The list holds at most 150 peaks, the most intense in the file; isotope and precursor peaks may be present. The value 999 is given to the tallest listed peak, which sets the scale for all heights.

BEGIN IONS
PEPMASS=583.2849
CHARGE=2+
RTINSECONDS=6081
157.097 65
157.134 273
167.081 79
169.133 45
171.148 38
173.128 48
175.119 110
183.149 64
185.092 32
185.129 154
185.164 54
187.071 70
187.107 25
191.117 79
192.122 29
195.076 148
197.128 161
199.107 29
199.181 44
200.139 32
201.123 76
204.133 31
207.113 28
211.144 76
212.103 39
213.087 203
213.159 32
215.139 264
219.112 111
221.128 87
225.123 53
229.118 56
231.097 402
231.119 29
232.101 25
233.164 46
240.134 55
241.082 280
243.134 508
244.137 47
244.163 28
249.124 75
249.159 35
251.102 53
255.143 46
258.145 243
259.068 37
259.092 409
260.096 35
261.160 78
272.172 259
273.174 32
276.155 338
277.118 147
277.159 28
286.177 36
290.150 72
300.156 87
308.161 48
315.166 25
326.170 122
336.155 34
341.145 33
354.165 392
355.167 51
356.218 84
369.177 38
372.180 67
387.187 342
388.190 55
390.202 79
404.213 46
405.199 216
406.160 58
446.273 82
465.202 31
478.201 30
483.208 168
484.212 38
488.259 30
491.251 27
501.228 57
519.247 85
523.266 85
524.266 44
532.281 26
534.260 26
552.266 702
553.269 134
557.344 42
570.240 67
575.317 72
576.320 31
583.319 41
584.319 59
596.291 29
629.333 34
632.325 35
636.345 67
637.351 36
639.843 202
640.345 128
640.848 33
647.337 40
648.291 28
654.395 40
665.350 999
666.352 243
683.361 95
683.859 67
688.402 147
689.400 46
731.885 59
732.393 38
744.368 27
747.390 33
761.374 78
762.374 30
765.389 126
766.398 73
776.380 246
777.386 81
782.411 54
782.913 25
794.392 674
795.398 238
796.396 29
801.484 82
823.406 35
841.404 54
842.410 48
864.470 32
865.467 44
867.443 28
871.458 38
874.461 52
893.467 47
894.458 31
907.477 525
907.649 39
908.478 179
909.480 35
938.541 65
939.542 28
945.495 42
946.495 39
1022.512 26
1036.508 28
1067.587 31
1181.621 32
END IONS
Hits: {"EELELFEEK": 0.99}
Mods: none | Chemical formula: C52H80N10O20 | Theoretical neutral mass: 1164.5550 Da | Precursor error: +0.2 ppm | Share of listed intensity explained: 58% | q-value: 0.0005 | Protein: Lipoate-protein ligase A (lplA, O67557) | Protein positions: 291-299 | Species: Aquifex aeolicus | Precursor neutral mass: 1164.555 Da | Order not shown by the fragments: E8-K9
Ion assignments: 665.350 [y(5)]; 552.266 [y(4)]; 794.392 [y(6)]; 907.477 [y(7)]; 243.134 [int. EL]; 259.092 [b(2)]; 231.097 [a(2)]; 354.165 [b(3)-H2O]; 387.187 [y(3)-H2O]; 276.155 [y(2)]; 241.082 [b(2)-H2O]; 215.139 [int. EL-CO]; 776.380 [y(6)-H2O]; 258.145 [y(2)-H2O]; 666.352 [y(5) isotope]; 795.398 [y(6) isotope]; 405.199 [y(3)]; 908.478 [y(7) isotope]; 483.208 [b(4)-H2O]; 277.118 [int. FE]; 553.269 [y(4) isotope]; 519.247 [int. ELFE]; 356.218 [int. LEL]; 777.386 [y(6)-H2O isotope]; 390.202 [int. ELF]; 261.160 [int. LF]; 761.374 [b(6)]; 249.124 [int. FE-CO]; 372.180 [b(3)]; 406.160 [int. FEE]; 388.190 [y(3)-H2O isotope]; 225.123 [int. EL-H2O]; 355.167 [b(3)-H2O isotope]; 244.137 [int. EL isotope]; 233.164 [int. LF-CO]; 647.337 [y(5)-H2O]; 484.212 [b(4)-H2O isotope]; 260.096 [b(2) isotope]; 909.480 [y(7) 2nd isotope]; 762.374 [b(6) isotope]; 796.396 [y(6) 2nd isotope]; 596.291 [b(5)-H2O]; 277.159 [y(2) isotope]; 534.260 [y(4)-H2O]; 232.101 [a(2) isotope]
Probable second peptide in the scan: AITPSPNEHILEGITR/3 at m/z 583.32, with 175.119 [y(1)]; 185.129 [b(2)]; 286.177 [b(3)]; 446.273 [y(4)]; 575.317 [y(5)]; 688.402 [y(6)]; 801.484 [y(7)]; 938.541 [y(8)]; 1067.587 [y(9)]; 1181.621 [y(10)]

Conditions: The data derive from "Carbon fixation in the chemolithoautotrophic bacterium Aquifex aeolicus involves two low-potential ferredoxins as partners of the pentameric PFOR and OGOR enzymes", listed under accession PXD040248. The sample under study is from Aquifex aeolicus. Conditions of this sample: strain: VF5; material: cells; medium: SME mineral medium with thiosulfate under H2/CO2; time: late exponential phase; extract: total protein extract (5% SDS), S-Trap digestion. Peptides were produced with trypsin as the protease. Fragmentation by HCD; spectra measured on Q Exactive.